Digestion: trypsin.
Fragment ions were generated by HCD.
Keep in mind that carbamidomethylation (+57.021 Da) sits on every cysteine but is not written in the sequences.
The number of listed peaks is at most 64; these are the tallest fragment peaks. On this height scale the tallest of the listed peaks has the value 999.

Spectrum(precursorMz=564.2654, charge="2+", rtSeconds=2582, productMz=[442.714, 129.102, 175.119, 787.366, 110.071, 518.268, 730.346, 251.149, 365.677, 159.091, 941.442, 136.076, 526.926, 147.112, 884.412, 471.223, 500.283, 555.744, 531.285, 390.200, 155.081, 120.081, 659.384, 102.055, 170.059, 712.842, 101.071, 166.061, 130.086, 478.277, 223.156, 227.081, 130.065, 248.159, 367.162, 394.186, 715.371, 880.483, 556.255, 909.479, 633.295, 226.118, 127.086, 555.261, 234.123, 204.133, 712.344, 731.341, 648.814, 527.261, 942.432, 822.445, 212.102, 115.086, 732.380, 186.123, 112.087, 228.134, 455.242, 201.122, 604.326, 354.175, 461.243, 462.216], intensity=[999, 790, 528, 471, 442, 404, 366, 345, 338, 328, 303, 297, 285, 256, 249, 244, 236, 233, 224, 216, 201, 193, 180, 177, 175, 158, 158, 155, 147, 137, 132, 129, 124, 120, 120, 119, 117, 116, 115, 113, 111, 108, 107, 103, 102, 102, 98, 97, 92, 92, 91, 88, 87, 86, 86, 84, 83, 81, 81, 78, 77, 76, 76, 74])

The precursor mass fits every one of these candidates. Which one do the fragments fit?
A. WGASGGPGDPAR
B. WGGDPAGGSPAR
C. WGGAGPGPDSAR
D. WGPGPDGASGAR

Selected: D, WGPGPDGASGAR.

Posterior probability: 99%
What each peak is: [(175.119, "y1"), (461.243, "y5"), (518.268, "y6"), (633.295, "y7"), (730.346, "y8"), (365.677, "y8++"), (787.366, "y9"), (394.186, "y9++"), (884.412, "y10"), (442.714, "y10++"), (941.442, "y11"), (471.223, "y11++"), (712.344, "y8-H2O"), (462.216, "y11-H2O++"), (555.261, "p-H2O++"), (127.086, "GP-CO internal"), (155.081, "GP internal"), (212.102, "GPG internal"), (367.162, "PGPD internal"), (112.087, "immonium R-NH3"), (159.091, "immonium W"), (731.341, "y8 M+1"), (942.432, "y11 M+1")]
Apparently also in the isolation window: LHQQFESYKEQVR [z=3] - b2 251.149, y4 531.285, y5 659.384, y6 822.445, y7 909.479